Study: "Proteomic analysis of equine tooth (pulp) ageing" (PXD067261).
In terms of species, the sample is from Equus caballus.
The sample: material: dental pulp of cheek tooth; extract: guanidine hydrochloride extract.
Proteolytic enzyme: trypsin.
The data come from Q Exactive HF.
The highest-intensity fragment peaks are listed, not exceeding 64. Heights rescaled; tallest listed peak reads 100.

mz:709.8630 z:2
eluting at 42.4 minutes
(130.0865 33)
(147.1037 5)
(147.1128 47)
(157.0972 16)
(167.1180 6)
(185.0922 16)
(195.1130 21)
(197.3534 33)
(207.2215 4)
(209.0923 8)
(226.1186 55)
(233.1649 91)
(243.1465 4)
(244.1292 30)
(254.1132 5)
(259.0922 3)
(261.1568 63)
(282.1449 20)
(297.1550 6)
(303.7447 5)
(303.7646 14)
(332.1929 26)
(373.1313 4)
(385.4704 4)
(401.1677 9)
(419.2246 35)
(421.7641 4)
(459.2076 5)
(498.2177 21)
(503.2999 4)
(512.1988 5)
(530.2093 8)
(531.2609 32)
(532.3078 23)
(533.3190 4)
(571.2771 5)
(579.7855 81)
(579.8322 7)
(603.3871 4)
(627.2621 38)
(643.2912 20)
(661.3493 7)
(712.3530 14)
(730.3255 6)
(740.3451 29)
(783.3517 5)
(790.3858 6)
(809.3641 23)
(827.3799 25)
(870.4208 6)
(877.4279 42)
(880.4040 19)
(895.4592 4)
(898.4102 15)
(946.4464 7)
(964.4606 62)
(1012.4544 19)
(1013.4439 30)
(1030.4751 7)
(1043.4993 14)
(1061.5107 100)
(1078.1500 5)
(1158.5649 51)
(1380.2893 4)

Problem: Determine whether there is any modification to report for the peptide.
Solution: No.

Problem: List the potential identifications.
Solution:
1. LFPPSSEELSANK: 99%

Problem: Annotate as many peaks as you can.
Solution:
y1-NH3 130.09
y1 147.11
internal PS-CO 157.10
internal PP-CO 167.12
internal PS 185.09
internal PP 195.11
a2 233.16
b2-H2O 243.15
y2-NH3 244.13
internal EE 259.09
b2 261.16
internal PPS 282.14
y3 332.19
internal PSSE 401.17
y4 419.22
internal SEEL 459.21
internal PPSSE 498.22
internal PSSEE 530.21
y10 2+ 531.26
y5 532.31
y11-NH3 2+ 571.28
y11 2+ 579.79
internal PPSSEE 627.26
internal PSSEEL 643.29
y6 661.35
y7 790.39
y8 877.43
y9-H2O 946.45
y9 964.46
y10-H2O 1043.50
y10 1061.51
b11 1158.56